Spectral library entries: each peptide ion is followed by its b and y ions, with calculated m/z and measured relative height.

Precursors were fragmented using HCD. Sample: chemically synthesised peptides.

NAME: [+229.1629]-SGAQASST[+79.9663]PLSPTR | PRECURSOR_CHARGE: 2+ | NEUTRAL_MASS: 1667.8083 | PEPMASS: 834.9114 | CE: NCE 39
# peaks
m=175.119 i=17 "y1"
m=276.167 i=1 "y2"
m=317.202 i=12 "b1"
m=373.219 i=26 "y3"
m=374.224 i=11 "b2"
m=426.205 i=2 "y7^2"
m=445.261 i=16 "b3"
m=460.251 i=19 "y4"
m=573.319 i=25 "b4"
m=644.357 i=22 "b5"
m=670.388 i=100 "y6"
m=731.389 i=21 "b6"
m=818.421 i=6 "b7"

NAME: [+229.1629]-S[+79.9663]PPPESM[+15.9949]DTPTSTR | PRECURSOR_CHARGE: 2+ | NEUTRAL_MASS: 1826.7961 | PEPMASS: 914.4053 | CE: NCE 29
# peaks
m=175.119 i=3 "y1"
m=397.169 i=100 "b1"
m=561.299 i=5 "y5"
m=662.347 i=22 "y6"
m=667.798 i=3 "y12^2"
m=716.325 i=12 "y13^2"
m=777.374 i=1 "y7"
m=817.369 i=3 "b5"
m=1011.441 i=3 "y9"
m=1166.464 i=3 "b8"
m=1237.536 i=2 "y11"
m=1334.589 i=4 "y12"
m=1431.642 i=42 "y13"

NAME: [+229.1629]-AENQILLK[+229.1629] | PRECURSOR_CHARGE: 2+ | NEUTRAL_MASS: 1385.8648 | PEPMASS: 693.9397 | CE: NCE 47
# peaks
m=301.207 i=83 "b1"
m=376.276 i=76 "y1"
m=430.250 i=80 "b2"
m=489.360 i=37 "y2"
m=544.293 i=70 "b3"
m=602.444 i=23 "y3"
m=672.351 i=100 "b4"
m=715.528 i=5 "y4"
m=785.435 i=29 "b5"
m=898.520 i=9 "b6"

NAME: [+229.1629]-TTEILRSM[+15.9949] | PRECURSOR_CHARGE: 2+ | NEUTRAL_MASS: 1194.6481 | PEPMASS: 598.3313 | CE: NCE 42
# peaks
m=166.053 i=10 "y1"
m=253.085 i=12 "y2"
m=331.218 i=17 "b1"
m=432.266 i=12 "b2"
m=472.292 i=33 "b6^2"
m=515.808 i=8 "b7^2"
m=561.308 i=100 "b3"
m=635.354 i=3 "y5"
m=674.392 i=80 "b4"
m=787.476 i=45 "b5"

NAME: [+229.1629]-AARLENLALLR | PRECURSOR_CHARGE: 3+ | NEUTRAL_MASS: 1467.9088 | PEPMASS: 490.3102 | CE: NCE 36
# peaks
m=175.119 i=70 "y1"
m=264.676 i=14 "b3^2"
m=288.203 i=9 "y2"
m=301.207 i=6 "b1"
m=372.244 i=11 "b2"
m=385.740 i=18 "b5^2"
m=401.287 i=20 "y3"
m=442.761 i=22 "b6^2"
m=471.293 i=3 "y8^2"
m=472.324 i=42 "y4"
m=499.303 i=31 "b7^2"
m=534.822 i=100 "b8^2"
m=584.862 i=6 "y10^2"
m=585.408 i=16 "y5"
m=591.364 i=81 "b9^2"
m=647.906 i=23 "b10^2"
m=699.451 i=26 "y6"
m=828.494 i=8 "y7"
m=884.515 i=1 "b6"
m=941.578 i=6 "y8"
m=997.599 i=1 "b7"
m=1068.636 i=6 "b8"
m=1181.720 i=2 "b9"

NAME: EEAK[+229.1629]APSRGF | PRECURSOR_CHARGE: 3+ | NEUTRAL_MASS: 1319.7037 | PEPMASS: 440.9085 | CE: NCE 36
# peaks
m=166.086 i=2 "y1"
m=223.108 i=1 "y2"
m=259.092 i=5 "b2"
m=282.150 i=9 "y5^2"
m=379.209 i=3 "y3"
m=466.241 i=17 "y4"
m=496.298 i=13 "y7^2"
m=531.817 i=21 "y8^2"
m=563.294 i=100 "y5"
m=596.338 i=4 "y9^2"
m=634.331 i=32 "y6"
m=687.387 i=2 "b4"

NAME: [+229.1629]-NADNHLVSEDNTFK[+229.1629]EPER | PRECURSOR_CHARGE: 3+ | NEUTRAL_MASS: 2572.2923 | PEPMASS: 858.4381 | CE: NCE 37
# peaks
m=175.119 i=49 "y1"
m=344.213 i=23 "b1"
m=391.193 i=77 "b5^2"
m=401.214 i=56 "y3"
m=415.250 i=11 "b2"
m=444.261 i=2 "y5^2"
m=447.735 i=26 "b6^2"
m=497.269 i=7 "b7^2"
m=517.795 i=4 "y6^2"
m=530.277 i=73 "b3"
m=568.319 i=7 "y7^2"
m=625.341 i=50 "y8^2"
m=644.320 i=100 "b4"
m=662.820 i=6 "b10^2"
m=682.854 i=10 "y9^2"
m=747.375 i=3 "y10^2"
m=770.365 i=4 "b12^2"
m=781.379 i=51 "b5"
m=790.891 i=7 "y11^2"
m=840.426 i=11 "y12^2"
m=887.515 i=8 "y5"
m=894.463 i=23 "b6"
m=896.968 i=7 "y13^2"
m=965.497 i=11 "y14^2"
m=993.531 i=14 "b7"
m=1022.529 i=15 "b14^2"
m=1034.583 i=10 "y6"
m=1080.564 i=4 "b8"
m=1087.050 i=7 "b15^2"
m=1135.631 i=8 "y7"
m=1200.098 i=18 "b17^2"
m=1209.606 i=44 "b9"
m=1249.674 i=19 "y8"
m=1324.633 i=12 "b10"
m=1364.701 i=11 "y9"
m=1493.743 i=7 "y10"
m=1580.775 i=21 "y11"
m=1679.844 i=12 "y12"
m=1792.928 i=5 "y13"

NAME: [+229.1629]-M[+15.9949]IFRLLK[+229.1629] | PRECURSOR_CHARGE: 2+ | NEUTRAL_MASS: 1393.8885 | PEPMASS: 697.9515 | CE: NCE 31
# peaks
m=376.276 i=100 "y1"
m=377.206 i=18 "b1"
m=453.310 i=14 "y5^2"
m=489.360 i=24 "y2"
m=490.290 i=13 "b2"
m=509.852 i=20 "y6^2"
m=602.444 i=38 "y3"
m=758.545 i=14 "y4"
m=793.459 i=19 "b4"
m=905.613 i=20 "y5"
m=906.543 i=10 "b5"
m=1018.697 i=34 "y6"
m=1019.627 i=34 "b6"

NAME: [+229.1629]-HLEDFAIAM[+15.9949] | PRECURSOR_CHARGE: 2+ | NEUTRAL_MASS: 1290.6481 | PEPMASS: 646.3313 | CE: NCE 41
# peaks
m=166.053 i=45 "y1"
m=237.090 i=31 "y2"
m=362.695 i=47 "b4^2"
m=367.229 i=32 "b1"
m=436.229 i=6 "b5^2"
m=471.748 i=2 "b6^2"
m=480.313 i=16 "b2"
m=609.356 i=15 "b3"
m=724.383 i=100 "b4"
m=871.451 i=44 "b5"
m=942.488 i=33 "b6"
m=1055.572 i=2 "b7"